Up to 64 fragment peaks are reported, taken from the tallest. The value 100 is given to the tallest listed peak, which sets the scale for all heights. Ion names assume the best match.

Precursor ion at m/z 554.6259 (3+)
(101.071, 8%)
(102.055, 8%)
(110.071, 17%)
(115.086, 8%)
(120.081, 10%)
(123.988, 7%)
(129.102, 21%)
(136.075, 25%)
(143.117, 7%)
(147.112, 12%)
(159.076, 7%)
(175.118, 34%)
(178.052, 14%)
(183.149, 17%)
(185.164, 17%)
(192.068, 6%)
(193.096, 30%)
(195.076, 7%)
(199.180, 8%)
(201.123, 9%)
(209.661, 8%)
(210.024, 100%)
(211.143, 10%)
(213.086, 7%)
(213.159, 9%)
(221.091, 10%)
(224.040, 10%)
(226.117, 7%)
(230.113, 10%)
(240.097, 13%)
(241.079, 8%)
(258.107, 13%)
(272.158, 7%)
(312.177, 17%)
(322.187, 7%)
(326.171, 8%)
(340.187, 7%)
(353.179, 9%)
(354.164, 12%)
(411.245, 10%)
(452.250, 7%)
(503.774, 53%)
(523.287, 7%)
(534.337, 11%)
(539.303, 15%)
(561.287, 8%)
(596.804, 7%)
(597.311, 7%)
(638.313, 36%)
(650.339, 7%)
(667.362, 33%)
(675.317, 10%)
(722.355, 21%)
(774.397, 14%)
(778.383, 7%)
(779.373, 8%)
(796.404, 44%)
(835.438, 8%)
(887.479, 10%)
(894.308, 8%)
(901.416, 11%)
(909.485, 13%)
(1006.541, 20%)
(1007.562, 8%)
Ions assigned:
m/z 175.118: y1 +R
m/z 312.177: y2 +H
m/z 411.245: y3 +V
m/z 539.303: y4 +Q
m/z 667.362: y5 +Q
m/z 796.404: y6 +E
m/z 909.485: y7 +L
m/z 1006.541: y8 +P
m/z 503.774: y8++
m/z 561.287: y9++ +D
m/z 596.804: y10++ +A
m/z 258.107: b2 +QE
m/z 650.339: y5-NH3
m/z 779.373: y6-NH3
m/z 240.097: b2-H2O
m/z 241.079: b2-NH3
m/z 353.179: b3-H2O
m/z 354.164: b3-NH3
m/z 452.250: b4-H2O
m/z 523.287: b5-H2O
m/z 638.313: b6-H2O
m/z 101.071: a1
m/z 230.113: a2
m/z 183.149: int. PL-CO
m/z 185.164: int. IV-CO
m/z 211.143: int. PL
m/z 213.086: int. DP
m/z 213.159: int. IV
m/z 326.171: int. DPL
m/z 340.187: int. PLE
m/z 102.055: Imm-E
m/z 110.071: Imm-H
m/z 597.311: y10++ isotope
Peptide matches:
#1 QEIVADPLEQQVHR - secure, 99%
Elemental formula: C71H116N22O24; Monoisotopic mass: 1660.8533 Da; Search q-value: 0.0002; Measured neutral mass: 1660.856 Da

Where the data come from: Digestion protease: trypsin. The measurements were made on Q Exactive HF.